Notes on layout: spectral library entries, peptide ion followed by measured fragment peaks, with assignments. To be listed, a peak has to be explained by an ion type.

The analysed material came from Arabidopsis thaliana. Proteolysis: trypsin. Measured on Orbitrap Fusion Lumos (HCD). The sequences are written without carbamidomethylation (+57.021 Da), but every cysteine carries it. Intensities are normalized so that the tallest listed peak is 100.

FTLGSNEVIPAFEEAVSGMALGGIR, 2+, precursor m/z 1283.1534
175.118, 4 = y1;
244.092, 4 = int NE;
343.161, 5 = int NEV;
388.148, 3 = int GSNE;
402.245, 4 = y4;
603.279, 3 = b6-17;
645.290, 3 = int PAFEEA;
731.337, 5 = b7-18;
732.323, 5 = b7-17;
749.346, 6 = b7;
774.426, 4 = y8;
830.404, 5 = b8-18;
848.414, 5 = b8;
861.460, 10 = y9;
943.487, 4 = b9-18;
960.525, 4 = y10;
1031.563, 7 = y11;
1160.606, 5 = y12;
1289.645, 6 = y13;
1436.713, 6 = y14;
1507.746, 4 = y15;
1604.803, 100 = y16;
1717.885, 19 = y17;
1816.959, 6 = y18
Assignment confidence: firm

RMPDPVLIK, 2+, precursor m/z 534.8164
129.102, 100 = y1-18;
130.086, 22 = y1-17;
147.113, 59 = y1;
260.197, 23 = y2;
500.229, 55 = b4;
569.403, 26 = y5;
696.357, 52 = b6;
809.427, 48 = b7
Assignment confidence: firm

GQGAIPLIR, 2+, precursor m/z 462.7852
101.071, 19 = Imm-Q;
169.060, 30 = b2-17;
175.118, 40 = y1;
186.087, 36 = b2;
498.339, 99 = y4;
611.423, 20 = y5;
739.482, 100 = y7
Assignment confidence: firm